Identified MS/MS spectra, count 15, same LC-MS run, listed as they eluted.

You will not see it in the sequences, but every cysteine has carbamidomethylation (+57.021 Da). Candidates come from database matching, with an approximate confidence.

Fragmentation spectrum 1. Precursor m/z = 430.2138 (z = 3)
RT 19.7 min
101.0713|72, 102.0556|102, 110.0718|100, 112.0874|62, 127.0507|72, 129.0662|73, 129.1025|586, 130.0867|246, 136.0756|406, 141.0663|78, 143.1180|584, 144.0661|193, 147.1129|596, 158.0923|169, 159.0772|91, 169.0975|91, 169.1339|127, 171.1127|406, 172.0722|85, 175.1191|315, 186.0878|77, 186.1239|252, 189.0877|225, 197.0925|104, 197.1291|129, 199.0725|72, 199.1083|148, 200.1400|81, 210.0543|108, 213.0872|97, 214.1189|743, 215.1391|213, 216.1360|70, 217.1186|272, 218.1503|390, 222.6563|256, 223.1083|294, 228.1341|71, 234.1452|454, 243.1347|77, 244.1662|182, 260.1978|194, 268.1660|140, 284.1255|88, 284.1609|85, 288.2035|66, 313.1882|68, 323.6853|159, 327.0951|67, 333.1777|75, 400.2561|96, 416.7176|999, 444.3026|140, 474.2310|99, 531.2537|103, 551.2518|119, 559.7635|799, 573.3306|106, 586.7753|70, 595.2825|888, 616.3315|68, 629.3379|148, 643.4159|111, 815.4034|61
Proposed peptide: VAGNDGESDRLR
Confidence: almost certain
Elemental formula: C50H85N19O21
Precursor error: +2.2 ppm
Stretches of unproven order: G6-E7, S8-D9
Fragment matches:
ion	m/z
y7²⁺	416.7176
y11²⁺	595.2825
y10²⁺	559.7635
a2	143.1180
b2	171.1127
y1	175.1191
y3²⁺	222.6563
y1-NH3	158.0923
y5²⁺	323.6853
y5-NH3	629.3379
y3	444.3026
y10-NH3²⁺	551.2518
y9²⁺	531.2537
imm E	102.0556
y8²⁺	474.2310
internal GN	172.0722
a3	200.1400
internal AG	129.0662
internal AG-CO	101.0713
b3	228.1341
y2	288.2035
imm R-NH3	112.0874
y7-NH3	815.4034

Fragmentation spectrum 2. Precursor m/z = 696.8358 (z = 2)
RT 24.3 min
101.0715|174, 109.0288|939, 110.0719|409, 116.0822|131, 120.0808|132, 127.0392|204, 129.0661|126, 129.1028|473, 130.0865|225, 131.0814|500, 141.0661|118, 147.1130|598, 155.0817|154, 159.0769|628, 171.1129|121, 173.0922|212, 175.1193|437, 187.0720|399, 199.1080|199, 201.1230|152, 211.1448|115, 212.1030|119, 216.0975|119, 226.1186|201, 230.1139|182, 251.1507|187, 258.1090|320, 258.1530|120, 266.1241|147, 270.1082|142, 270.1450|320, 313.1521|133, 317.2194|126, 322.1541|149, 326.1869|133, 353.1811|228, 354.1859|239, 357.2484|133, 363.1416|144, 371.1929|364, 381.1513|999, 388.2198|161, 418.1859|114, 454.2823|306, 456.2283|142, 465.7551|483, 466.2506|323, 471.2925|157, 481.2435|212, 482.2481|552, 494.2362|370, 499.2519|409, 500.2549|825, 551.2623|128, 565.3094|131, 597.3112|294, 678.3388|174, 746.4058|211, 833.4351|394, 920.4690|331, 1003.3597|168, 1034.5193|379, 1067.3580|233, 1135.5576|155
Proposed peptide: ADATNSSSSTGGPIK
Confidence: almost certain
Elemental formula: C55H93N17O25
Precursor error: +3.0 ppm
Stretches of unproven order: A1-D2, S8-T10, P13-I14
Fragment matches:
ion	m/z
a2	159.0769
y1	147.1130
y1-H2O	129.1028
b2	187.0720
y9	833.4351
y11	1034.5193
y10	920.4690
b3	258.1090
y1-NH3	130.0865
y8	746.4058
a3	230.1139
y5	471.2925
y12	1135.5576
internal TGGP	313.1521
y3	357.2484
internal TGG	216.0975
internal GGP	212.1030

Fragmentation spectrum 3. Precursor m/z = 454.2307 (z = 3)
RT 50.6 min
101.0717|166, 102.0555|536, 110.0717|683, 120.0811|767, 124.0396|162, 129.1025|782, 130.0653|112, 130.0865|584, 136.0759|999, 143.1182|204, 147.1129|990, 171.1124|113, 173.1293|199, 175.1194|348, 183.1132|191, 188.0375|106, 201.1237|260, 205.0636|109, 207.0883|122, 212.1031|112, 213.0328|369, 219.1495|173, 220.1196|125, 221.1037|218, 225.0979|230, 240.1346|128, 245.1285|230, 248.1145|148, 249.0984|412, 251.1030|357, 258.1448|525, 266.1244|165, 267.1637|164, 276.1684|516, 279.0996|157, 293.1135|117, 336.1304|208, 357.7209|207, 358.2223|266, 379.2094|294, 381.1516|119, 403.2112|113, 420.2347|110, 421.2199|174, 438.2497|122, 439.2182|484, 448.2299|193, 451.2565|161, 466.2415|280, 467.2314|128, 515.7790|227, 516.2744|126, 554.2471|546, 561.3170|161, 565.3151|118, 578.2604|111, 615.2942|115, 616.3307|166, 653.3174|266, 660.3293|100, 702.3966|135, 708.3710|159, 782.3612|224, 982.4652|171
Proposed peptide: IQHSIEVDYEK
Confidence: almost certain
Elemental formula: C60H93N15O21
Precursor error: +2.4 ppm
Stretches of unproven order: I1-H3, Y9-E10
Fragment matches:
ion	m/z
imm Y	136.0759
y1	147.1129
y1-H2O	129.1025
imm H	110.0717
y1-NH3	130.0865
y4	554.2471
imm E	102.0555
y2-H2O	258.1448
y3	439.2182
b3	379.2094
b4	466.2415
y5	653.3174
y6	782.3612
y7²⁺	448.2299
y8	982.4652
imm Q	101.0717
b5-H2O	561.3170
b6	708.3710
a4	438.2497
y10-H2O²⁺	615.2942

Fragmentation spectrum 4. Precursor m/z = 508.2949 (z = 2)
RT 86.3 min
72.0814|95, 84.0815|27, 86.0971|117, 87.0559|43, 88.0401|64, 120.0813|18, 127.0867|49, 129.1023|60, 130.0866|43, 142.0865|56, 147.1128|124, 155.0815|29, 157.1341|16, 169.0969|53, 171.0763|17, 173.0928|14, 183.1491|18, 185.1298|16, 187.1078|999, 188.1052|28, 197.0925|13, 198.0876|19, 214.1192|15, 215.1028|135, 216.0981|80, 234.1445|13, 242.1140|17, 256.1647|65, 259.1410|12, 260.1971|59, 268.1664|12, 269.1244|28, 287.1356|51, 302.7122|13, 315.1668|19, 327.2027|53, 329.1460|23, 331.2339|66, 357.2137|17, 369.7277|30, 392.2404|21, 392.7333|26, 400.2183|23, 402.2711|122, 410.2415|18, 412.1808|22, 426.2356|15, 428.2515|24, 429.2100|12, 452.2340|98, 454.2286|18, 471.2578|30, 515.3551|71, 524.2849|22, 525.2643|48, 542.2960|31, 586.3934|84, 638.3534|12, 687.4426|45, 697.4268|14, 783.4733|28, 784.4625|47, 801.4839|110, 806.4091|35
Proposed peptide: DVNTAIAAIK
Confidence: almost certain
Elemental formula: C44H78N12O15
Precursor error: +4.2 ppm
Stretches of unproven order: D1-V2
Fragment matches:
ion	m/z
a2	187.1078
b2	215.1028
y1	147.1128
y4	402.2711
imm L/I	86.0971
y8	801.4839
imm V	72.0814
y6	586.3934
internal NT	216.0981
y5	515.3551
y3	331.2339
internal AIA	256.1647
a1	88.0401
y1-H2O	129.1023
y2	260.1971
internal AIAA	327.2027
internal NTA	287.1356
y8-NH3	784.4625
y7	687.4426
y1-NH3	130.0866
imm N	87.0559
internal TA-H2O	155.0815
internal NT-CO	188.1052
y8-H2O	783.4733
internal NTA-H2O	269.1244
imm K-NH3	84.0815
y8-NH3²⁺	392.7333
b3	329.1460
internal NTAI	400.2183
b4-H2O	412.1808
y8-H2O²⁺	392.2404
internal NT-H2O	198.0876
internal VNT	315.1668
internal TAIA	357.2137
internal AI	185.1298
internal AI-CO	157.1341
internal VN	214.1192
internal TA	173.0928
b2-H2O	197.0925

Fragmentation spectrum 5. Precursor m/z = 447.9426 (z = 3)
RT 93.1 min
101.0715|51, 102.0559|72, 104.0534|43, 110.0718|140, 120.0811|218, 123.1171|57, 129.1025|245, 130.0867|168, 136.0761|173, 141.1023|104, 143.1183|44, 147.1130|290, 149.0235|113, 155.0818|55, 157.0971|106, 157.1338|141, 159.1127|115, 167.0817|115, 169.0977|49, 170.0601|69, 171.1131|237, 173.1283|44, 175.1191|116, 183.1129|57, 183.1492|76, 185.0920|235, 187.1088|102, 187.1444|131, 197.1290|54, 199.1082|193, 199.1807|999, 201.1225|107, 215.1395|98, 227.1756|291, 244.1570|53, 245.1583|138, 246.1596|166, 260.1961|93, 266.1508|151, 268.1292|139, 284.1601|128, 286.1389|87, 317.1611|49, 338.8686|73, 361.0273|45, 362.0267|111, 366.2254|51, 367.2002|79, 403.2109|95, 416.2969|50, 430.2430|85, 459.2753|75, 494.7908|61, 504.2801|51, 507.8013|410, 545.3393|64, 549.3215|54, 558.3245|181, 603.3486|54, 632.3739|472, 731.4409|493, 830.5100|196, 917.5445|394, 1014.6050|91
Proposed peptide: LITPSVVSERLK
Confidence: almost certain
Elemental formula: C60H108N16O18
Precursor error: +2.4 ppm
Stretches of unproven order: none
Fragment matches:
ion	m/z
a2	199.1807
y6	731.4409
y5	632.3739
y9²⁺	507.8013
y8	917.5445
b2	227.1756
y1	147.1130
y1-H2O	129.1025
internal TP-CO	171.1131
internal PS	185.0920
y7	830.5100
internal TP	199.1082
y10²⁺	558.3245
y1-NH3	130.0867
internal PSV-H2O	266.1508
internal TPS-H2O	268.1292
internal IT-CO	187.1444
internal PSV	284.1601
internal SV-CO	159.1127
internal PS-H2O	167.0817
internal PS-CO	157.0971
internal SV	187.1088
internal IT	215.1395
y2	260.1961
internal TPS	286.1389
y8²⁺	459.2753
y9³⁺	338.8686
imm E	102.0559
y4	545.3393
y10-H2O²⁺	549.3215
internal IT-H2O	197.1290
y6²⁺	366.2254
y3	416.2969
internal SV-H2O	169.0977

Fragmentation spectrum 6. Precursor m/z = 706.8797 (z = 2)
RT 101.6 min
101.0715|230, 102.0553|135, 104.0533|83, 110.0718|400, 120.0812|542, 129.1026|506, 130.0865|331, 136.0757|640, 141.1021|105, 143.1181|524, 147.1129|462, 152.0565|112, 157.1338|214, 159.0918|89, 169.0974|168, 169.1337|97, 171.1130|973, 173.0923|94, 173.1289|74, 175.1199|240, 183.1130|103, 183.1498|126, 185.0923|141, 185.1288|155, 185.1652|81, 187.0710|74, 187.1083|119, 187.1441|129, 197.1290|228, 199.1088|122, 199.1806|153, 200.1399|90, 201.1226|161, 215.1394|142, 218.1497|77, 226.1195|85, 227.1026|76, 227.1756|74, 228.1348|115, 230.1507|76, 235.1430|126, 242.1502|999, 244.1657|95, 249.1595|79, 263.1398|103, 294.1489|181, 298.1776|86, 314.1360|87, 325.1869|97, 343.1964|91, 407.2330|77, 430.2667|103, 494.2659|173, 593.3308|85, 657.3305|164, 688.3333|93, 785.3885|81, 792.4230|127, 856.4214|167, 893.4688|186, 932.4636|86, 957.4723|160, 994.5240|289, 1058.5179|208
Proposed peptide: GLALTTAQYSLM[Oxidation]K
Confidence: almost certain
Elemental formula: C62H105N15O20S
Precursor error: +4.8 ppm
Stretches of unproven order: G1-L2
Fragment matches:
ion	m/z
b3	242.1502
b2	171.1130
imm Y	136.0757
a2	143.1181
y1-H2O	129.1026
y1	147.1129
y1-NH3	130.0865
y9-CH4SO	994.5240
imm Q	101.0715
internal LT-H2O	197.1290
internal LA-CO	157.1338
y9	1058.5179
y8-CH4SO	893.4688
y2	294.1489
y4	494.2659
y7	856.4214
y5	657.3305
internal SL	201.1226
y8	957.4723
internal LA	185.1288
internal LT	215.1394
internal LT-CO	187.1441
y7-CH4SO	792.4230
y4-CH4SO	430.2667
internal SL-H2O	183.1130
internal TA	173.0923
y5-CH4SO	593.3308
imm M	104.0533
y6	785.3885
y3	407.2330
y2-CH4SO	230.1507
internal SL-CO	173.1289

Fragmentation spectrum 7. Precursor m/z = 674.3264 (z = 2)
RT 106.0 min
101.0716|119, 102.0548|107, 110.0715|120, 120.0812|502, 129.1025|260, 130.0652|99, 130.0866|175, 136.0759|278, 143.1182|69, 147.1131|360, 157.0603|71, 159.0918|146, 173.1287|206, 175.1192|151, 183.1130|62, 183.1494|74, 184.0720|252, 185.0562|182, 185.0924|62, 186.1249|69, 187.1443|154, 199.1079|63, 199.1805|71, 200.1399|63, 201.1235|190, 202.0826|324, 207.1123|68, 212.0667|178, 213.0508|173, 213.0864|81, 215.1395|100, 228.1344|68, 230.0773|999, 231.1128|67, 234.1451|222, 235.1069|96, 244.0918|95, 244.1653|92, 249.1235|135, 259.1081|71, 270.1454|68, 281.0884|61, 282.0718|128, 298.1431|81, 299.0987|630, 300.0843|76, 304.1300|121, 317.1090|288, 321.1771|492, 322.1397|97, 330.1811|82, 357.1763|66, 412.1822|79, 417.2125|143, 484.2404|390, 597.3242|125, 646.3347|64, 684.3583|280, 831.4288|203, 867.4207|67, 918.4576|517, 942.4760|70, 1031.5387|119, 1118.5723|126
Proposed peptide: NDSLSFSLYSSK
Confidence: almost certain
Elemental formula: C59H90N14O22
Precursor error: +2.1 ppm
Stretches of unproven order: N1-D2
Fragment matches:
ion	m/z
b2	230.0773
b3-H2O	299.0987
y8	918.4576
imm F	120.0812
y3	321.1771
y4	484.2404
y1	147.1131
a2	202.0826
b3	317.1090
y6	684.3583
imm Y	136.0759
y1-H2O	129.1025
y2	234.1451
internal SL-CO	173.1287
y7	831.4288
internal SL	201.1235
b2-H2O	212.0667
y1-NH3	130.0866
b2-NH3	213.0508
y10	1118.5723
y5	597.3242
internal SFS-H2O	304.1300
y9	1031.5387
internal SFS	322.1397
internal SF	235.1069
b4-H2O	412.1822
b3-NH3	300.0843
internal SF-CO	207.1123
internal SL-H2O	183.1130

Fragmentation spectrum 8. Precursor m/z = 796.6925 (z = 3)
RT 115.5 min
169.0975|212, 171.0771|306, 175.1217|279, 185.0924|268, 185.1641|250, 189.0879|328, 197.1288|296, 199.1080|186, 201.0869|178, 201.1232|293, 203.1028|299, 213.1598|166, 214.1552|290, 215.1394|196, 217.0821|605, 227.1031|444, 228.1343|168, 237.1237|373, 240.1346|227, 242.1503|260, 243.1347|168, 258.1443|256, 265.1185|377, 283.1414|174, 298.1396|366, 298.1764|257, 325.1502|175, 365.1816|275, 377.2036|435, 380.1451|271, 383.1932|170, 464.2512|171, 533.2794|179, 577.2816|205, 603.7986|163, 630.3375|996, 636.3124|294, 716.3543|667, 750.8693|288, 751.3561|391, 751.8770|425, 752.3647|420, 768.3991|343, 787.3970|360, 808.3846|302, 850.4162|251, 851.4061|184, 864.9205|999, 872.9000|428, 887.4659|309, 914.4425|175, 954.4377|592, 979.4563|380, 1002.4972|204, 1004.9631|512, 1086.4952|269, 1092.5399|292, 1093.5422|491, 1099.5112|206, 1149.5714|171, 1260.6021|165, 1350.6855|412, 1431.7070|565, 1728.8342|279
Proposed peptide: TDYTYEDFFGSRETVAETEK
Confidence: almost certain
Elemental formula: C105H150N24O40
Precursor error: +4.8 ppm
Stretches of unproven order: T1-D2, S11-V15, A16-E17, T18-K20
Fragment matches:
ion	m/z
b2	217.0821
y16²⁺	954.4377
y17²⁺	1004.9631
y3	377.2036
y15²⁺	872.9000
a2	189.0879
y14²⁺	808.3846
y13²⁺	750.8693
b3	380.1451
y18²⁺	1086.4952
y2-H2O	258.1443
y5	577.2816
y10	1149.5714
y11²⁺	603.7986
Likely interfering peptide: TTISASVPEAPANFDEKPPFNR, 3+, precursor 796.73. Ions: b2 203.1028, y4 533.2794, y5 630.3375, y8 1002.4972, y12 1431.7070, y15 1728.8342

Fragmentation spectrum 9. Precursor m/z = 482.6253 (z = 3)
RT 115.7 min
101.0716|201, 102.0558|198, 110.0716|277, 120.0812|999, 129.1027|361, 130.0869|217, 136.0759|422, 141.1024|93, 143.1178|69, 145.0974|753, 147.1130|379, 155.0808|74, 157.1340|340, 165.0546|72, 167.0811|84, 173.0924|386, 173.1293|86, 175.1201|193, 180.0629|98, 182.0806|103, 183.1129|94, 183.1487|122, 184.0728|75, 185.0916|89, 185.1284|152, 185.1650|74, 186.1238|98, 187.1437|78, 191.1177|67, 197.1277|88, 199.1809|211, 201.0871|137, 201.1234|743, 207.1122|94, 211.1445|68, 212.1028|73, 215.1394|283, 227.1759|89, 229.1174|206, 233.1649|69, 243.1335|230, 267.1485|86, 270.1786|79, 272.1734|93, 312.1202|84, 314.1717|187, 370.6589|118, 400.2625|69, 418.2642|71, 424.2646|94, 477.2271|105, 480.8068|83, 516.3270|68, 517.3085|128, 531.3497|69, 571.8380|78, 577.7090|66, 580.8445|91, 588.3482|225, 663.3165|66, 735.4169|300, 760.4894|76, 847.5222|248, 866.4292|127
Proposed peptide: TAIEAISTKLGLTK
Confidence: almost certain
Elemental formula: C64H116N16O21
Precursor error: +2.7 ppm
Stretches of unproven order: T1-A2, T8-K9, G11-T13
Fragment matches:
ion	m/z
a2	145.0974
y4-NH3²⁺	201.1234
b2	173.0924
y1	147.1130
y1-H2O	129.1027
y8	847.5222
y1-NH3	130.0869
imm E	102.0558
internal AIE	314.1717
y8²⁺	424.2646
y11²⁺	580.8445
y9²⁺	480.8068
y11-H2O²⁺	571.8380
y7	760.4894
b2-H2O	155.0808
y4	418.2642
y5	531.3497
y10²⁺	516.3270

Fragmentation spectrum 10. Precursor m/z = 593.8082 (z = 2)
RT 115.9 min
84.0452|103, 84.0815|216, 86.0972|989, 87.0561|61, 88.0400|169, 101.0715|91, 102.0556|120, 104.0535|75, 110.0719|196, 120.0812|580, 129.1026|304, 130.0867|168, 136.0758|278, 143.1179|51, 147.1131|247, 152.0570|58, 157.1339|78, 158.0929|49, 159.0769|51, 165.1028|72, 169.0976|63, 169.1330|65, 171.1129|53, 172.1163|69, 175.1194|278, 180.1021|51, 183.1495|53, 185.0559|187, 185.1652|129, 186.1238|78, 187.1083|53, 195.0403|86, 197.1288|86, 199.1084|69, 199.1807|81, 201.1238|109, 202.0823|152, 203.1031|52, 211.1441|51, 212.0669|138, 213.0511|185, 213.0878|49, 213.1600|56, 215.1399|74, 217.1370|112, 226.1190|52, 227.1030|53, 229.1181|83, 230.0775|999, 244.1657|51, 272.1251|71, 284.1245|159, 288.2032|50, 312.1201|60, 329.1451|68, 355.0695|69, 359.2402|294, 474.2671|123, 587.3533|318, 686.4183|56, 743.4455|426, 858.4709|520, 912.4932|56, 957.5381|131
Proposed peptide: DNVDGVLDAIR
Confidence: almost certain
Elemental formula: C49H83N15O19
Precursor error: +2.4 ppm
Stretches of unproven order: D1-N2
Fragment matches:
ion	m/z
b2	230.0775
imm L/I	86.0972
y8	858.4709
y7	743.4455
y5	587.3533
y3	359.2402
y1	175.1194
b2-NH3	213.0511
a1	88.0400
a2	202.0823
b2-H2O	212.0669
y9	957.5381
internal VL-CO	185.1652
y4	474.2671
internal LD-CO	201.1238
internal LD	229.1181
internal VDG	272.1251
b3	329.1451
imm N	87.0561
b3-NH3	312.1201
internal VL	213.1600
y6	686.4183
y2	288.2032
y1-NH3	158.0929

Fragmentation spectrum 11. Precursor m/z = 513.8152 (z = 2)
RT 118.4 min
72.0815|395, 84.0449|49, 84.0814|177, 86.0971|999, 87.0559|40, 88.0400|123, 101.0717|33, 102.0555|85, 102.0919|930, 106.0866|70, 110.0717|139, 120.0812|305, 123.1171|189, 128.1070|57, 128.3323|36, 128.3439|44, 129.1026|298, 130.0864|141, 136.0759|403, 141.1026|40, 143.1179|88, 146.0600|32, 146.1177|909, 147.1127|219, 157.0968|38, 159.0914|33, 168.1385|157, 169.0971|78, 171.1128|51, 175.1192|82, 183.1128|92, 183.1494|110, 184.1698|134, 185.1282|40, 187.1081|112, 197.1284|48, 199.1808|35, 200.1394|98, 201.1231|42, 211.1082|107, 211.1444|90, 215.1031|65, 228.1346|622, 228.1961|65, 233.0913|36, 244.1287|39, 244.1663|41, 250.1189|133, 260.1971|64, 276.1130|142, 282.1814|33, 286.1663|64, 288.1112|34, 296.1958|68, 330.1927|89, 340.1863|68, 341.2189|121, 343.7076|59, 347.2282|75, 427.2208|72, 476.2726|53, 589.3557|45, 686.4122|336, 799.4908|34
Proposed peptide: LNIPLESLK
Confidence: almost certain
Elemental formula: C47H83N11O14
Precursor error: +3.6 ppm
Stretches of unproven order: L1-N2
Fragment matches:
ion	m/z
imm L/I	86.0971
b2	228.1346
y6	686.4122
y1-H2O	129.1026
y1	147.1127
imm K-NH3	84.0814
y1-NH3	130.0864
b3	341.2189
b2-NH3	211.1082
a2	200.1394
imm E	102.0555
y3	347.2282
internal PLES	427.2208
internal PLE	340.1863
y2	260.1971
y6²⁺	343.7076
y4	476.2726
imm E-H2O	84.0449
y5	589.3557
imm N	87.0559
y7	799.4908

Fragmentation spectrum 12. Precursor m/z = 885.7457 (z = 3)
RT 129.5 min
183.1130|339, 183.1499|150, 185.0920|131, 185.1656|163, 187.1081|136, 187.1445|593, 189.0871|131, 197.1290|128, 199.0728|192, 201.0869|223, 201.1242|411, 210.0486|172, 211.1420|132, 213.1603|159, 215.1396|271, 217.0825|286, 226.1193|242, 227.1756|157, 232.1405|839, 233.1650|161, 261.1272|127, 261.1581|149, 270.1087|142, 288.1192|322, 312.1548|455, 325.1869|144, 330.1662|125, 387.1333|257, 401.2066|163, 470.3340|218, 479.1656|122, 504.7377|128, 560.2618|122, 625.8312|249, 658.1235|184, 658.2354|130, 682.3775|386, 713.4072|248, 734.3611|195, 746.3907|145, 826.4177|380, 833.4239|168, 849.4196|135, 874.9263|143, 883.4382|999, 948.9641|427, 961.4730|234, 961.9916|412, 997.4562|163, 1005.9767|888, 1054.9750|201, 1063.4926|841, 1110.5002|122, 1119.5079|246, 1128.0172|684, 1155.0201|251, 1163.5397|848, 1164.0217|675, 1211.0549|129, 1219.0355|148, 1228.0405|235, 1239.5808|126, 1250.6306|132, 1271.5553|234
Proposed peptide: LSEAEDNMNCQLAETVVTFRDGR
Confidence: almost certain
Elemental formula: C108H175N33O41S2
Precursor error: +3.3 ppm
Stretches of unproven order: A13-R20, G22-R23
Fragment matches:
ion	m/z
y15²⁺	883.4382
y17²⁺	1005.9767
y20²⁺	1163.5397
y18²⁺	1063.4926
y2	232.1405
y19²⁺	1128.0172
b3-H2O	312.1548
y16²⁺	948.9641
b2	201.1242
y12²⁺	682.3775
y14²⁺	826.4177
b2-H2O	183.1130
internal SEA	288.1192
internal SE	217.0825
b20²⁺	1155.0201
y11²⁺	625.8312
y19-NH3²⁺	1119.5079
y21²⁺	1228.0405
y22²⁺	1271.5553
internal EA	201.0869
y18-NH3²⁺	1054.9750
y6-NH3	734.3611
internal SE-H2O	199.0728
y7-NH3	833.4239
y17-NH3²⁺	997.4562
b4	401.2066
y21-H2O²⁺	1219.0355
y13²⁺	746.3907
y15-NH3²⁺	874.9263
internal SEA-H2O	270.1087
y11	1250.6306
internal SE-CO	189.0871
b3	330.1662

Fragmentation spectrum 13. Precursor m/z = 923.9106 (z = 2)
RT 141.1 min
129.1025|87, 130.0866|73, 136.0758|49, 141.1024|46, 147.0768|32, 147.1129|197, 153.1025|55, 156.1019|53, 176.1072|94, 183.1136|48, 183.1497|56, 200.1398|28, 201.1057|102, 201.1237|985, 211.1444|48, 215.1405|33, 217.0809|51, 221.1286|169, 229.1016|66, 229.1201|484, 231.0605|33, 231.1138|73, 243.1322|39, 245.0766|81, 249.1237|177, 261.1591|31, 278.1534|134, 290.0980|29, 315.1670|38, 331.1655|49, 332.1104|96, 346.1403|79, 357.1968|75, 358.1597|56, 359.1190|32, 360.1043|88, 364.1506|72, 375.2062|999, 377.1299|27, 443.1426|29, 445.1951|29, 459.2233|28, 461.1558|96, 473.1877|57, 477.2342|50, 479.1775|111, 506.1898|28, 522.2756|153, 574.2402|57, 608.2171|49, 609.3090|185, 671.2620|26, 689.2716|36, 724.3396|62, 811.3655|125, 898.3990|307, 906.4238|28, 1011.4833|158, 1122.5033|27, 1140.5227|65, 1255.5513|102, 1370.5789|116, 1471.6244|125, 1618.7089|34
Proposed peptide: DIFTDDELSSDSFPMK
Confidence: almost certain
Elemental formula: C80H119N17O31S
Precursor error: +4.8 ppm
Stretches of unproven order: D1-I2
Fragment matches:
ion	m/z
y3	375.2062
a2	201.1237
b2	229.1201
y8	898.3990
y1	147.1129
y5	609.3090
internal FT	249.1237
internal FT-CO	221.1286
y9	1011.4833
y4	522.2756
y2	278.1534
y7	811.3655
y13	1471.6244
y12	1370.5789
internal FTDD	479.1775
y11	1255.5513
internal PM-CO	201.1057
internal TDD	332.1104
internal DDE	360.1043
y1-H2O	129.1025
internal DE	245.0766
internal FTD-H2O	346.1403
y3-H2O	357.1968
y1-NH3	130.0866
internal FT-H2O	231.1138
internal FTD	364.1506
internal PM	229.1016
y10	1140.5227
y6	724.3396
internal DDEL	473.1877
internal DEL	358.1597
internal TD	217.0809
b4	477.2342
internal EL	243.1322
b6-H2O	689.2716
y14	1618.7089
internal EL-CO	215.1405
internal DD	231.0605
internal IF	261.1591
internal DELS	445.1951
internal SSD	290.0980
b4-H2O	459.2233
internal SSDS	377.1299

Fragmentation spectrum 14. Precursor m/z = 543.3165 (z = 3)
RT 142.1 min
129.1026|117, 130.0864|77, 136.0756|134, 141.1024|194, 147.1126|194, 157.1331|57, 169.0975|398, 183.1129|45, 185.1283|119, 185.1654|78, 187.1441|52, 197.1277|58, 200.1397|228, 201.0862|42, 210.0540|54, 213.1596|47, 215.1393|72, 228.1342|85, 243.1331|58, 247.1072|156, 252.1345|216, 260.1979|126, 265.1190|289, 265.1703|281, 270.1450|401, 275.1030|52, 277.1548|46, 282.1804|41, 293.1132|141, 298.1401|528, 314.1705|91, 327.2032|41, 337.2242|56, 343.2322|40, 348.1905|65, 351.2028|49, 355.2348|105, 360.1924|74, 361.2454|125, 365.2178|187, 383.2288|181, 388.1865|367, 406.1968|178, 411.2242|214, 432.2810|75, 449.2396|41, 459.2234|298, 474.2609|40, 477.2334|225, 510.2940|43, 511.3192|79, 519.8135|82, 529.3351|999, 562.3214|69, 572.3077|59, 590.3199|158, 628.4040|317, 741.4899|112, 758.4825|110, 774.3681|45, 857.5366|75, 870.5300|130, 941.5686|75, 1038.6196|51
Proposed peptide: EYLALPAEIVPATIK
Confidence: almost certain
Elemental formula: C77H126N16O22
Precursor error: +2.7 ppm
Stretches of unproven order: E1-Y2
Fragment matches:
ion	m/z
y5	529.3351
internal PAE	298.1401
internal PAT	270.1450
internal PA	169.0975
b3-H2O	388.1865
y6	628.4040
b4-H2O	459.2234
a2	265.1190
y5²⁺	265.1703
b4	477.2334
internal PAT-H2O	252.1345
internal LPAE	411.2242
internal PA-CO	141.1024
y1	147.1126
internal PATI	383.2288
b3	406.1968
b5	590.3199
b2	293.1132
imm Y	136.0756
y8	870.5300
y2	260.1979
y3	361.2454
internal LA	185.1283
y1-H2O	129.1026
y7	741.4899
internal AEI	314.1705
y10²⁺	519.8135
y5-H2O	511.3192
internal IV-CO	185.1654
y1-NH3	130.0864
y9	941.5686
y4	432.2810
internal TI	215.1393
a5	562.3214
internal YLA	348.1905
b5-H2O	572.3077
internal VP	197.1277
internal EI	243.1331
internal LA-CO	157.1331
b2-H2O	275.1030
internal TI-CO	187.1441
y10	1038.6196
internal IV	213.1596
internal YL	277.1548
internal PAEIV	510.2940
internal AE	201.0862
internal ALP	282.1804
a4	449.2396
y3-H2O	343.2322

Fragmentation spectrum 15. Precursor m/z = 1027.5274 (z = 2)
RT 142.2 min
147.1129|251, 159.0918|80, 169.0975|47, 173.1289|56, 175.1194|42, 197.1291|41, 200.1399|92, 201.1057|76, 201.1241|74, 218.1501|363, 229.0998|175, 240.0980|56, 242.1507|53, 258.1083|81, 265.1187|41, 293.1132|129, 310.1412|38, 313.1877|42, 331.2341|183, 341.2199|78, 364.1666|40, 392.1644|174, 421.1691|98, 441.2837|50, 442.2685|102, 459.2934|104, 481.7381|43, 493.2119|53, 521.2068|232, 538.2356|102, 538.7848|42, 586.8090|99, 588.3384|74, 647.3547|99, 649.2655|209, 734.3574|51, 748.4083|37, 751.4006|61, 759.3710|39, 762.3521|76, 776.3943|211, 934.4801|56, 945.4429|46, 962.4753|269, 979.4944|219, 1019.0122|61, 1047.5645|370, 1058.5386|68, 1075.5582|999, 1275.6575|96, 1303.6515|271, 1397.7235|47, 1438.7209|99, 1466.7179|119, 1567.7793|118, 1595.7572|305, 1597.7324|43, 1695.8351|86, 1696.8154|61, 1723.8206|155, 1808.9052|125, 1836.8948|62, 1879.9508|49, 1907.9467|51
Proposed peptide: RLTFEEWLPMYEQLAK
Confidence: almost certain
Elemental formula: C96H144N22O26S
Precursor error: +2.9 ppm
Stretches of unproven order: R1-E5
Fragment matches:
ion	m/z
b8	1075.5582
a8	1047.5645
y2	218.1501
b12	1595.7572
b10	1303.6515
b7	962.4753
y1	147.1129
internal PMYE	521.2068
y8	979.4944
b6	776.3943
internal PMYEQ	649.2655
y3	331.2341
internal PM	229.0998
internal PMY	392.1644
b13	1723.8206
internal YE	293.1132
a14	1808.9052
b11	1466.7179
y4	459.2934
y4-NH3	442.2685
b5	647.3547
b9²⁺	586.8090
a11	1438.7209
internal YEQ	421.1691
a10	1275.6575
y2-H2O	200.1399
internal EQ	258.1083
imm W	159.0918
internal PMYEQL	762.3521
internal PM-CO	201.1057
y2-NH3	201.1241
y5	588.3384
b8-NH3	1058.5386
b14	1836.8948
precursor-NH3²⁺	1019.0122
y6	751.4006
a7	934.4801
internal EQ-H2O	240.0980
internal QL	242.1507
b15	1907.9467
y4-H2O	441.2837
a15	1879.9508
b7-NH3	945.4429
y8-NH3²⁺	481.7381
internal QLA	313.1877
internal YE-CO	265.1187
b6-NH3	759.3710

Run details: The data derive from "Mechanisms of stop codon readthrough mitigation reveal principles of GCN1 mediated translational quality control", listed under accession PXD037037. Organisms in this study: Caenorhabditis elegans and Homo sapiens. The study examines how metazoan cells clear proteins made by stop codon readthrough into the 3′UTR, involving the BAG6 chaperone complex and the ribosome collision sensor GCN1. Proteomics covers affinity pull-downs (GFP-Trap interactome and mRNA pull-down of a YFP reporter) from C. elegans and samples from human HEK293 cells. enzyme=trypsin. For these measurements the instrument was Q Exactive HF and fragmentation was done by HCD.